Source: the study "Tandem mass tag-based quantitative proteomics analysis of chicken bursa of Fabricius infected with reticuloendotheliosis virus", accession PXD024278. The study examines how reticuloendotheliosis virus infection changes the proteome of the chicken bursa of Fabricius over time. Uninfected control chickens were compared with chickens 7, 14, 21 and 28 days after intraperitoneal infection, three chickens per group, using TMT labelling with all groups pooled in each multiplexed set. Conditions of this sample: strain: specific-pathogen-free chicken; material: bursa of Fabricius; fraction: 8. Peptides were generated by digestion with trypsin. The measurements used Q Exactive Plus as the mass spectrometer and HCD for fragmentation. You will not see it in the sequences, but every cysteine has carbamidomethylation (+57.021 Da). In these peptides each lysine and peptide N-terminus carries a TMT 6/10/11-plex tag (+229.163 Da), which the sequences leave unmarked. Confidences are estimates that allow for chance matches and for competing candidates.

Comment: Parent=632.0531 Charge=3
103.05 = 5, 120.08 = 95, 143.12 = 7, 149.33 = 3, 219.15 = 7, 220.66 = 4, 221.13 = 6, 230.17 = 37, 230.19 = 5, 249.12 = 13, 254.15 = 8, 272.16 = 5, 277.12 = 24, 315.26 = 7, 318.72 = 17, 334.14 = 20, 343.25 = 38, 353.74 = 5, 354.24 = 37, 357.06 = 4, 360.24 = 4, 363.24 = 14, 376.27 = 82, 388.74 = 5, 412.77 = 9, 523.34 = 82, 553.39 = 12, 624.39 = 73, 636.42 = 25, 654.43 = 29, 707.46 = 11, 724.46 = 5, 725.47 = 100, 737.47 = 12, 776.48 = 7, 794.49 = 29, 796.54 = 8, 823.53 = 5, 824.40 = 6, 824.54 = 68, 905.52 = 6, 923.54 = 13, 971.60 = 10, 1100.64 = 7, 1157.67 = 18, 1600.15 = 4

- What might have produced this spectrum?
  LPLTAVFEGLTFK, probability 0.99

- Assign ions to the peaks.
  120.08 -> immonium F, 221.13 -> internal TF-CO, 230.17 -> whole tag, 249.12 -> internal TF, 254.15 -> internal TAV-H2O, 272.16 -> internal TAV, 277.12 -> internal FE, 315.26 -> a1, 334.14 -> internal FEG, 343.25 -> b1, 360.24 -> y4-H2O 2+, 376.27 -> y1, 388.74 -> y5-H2O 2+, 523.34 -> y2, 553.39 -> b3, 624.39 -> y3, 636.42 -> b4-H2O, 654.43 -> b4, 707.46 -> b5-H2O, 725.47 -> b5, 737.47 -> y4, 776.48 -> y5-H2O, 794.49 -> y5, 796.54 -> a6, 824.54 -> b6, 905.52 -> y6-H2O, 923.54 -> y6, 1100.64 -> b8, 1157.67 -> b9

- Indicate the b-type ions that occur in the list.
  b1, b3, b4, b5, b6, b8 and b9.

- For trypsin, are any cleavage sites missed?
  No, none.

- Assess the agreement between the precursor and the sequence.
  Calculated m/z 632.0533 implies an error of -0.3 ppm.

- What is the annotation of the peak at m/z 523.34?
  The peak at m/z 523.34 is y2: the last 2 residues (FK), charge 1+.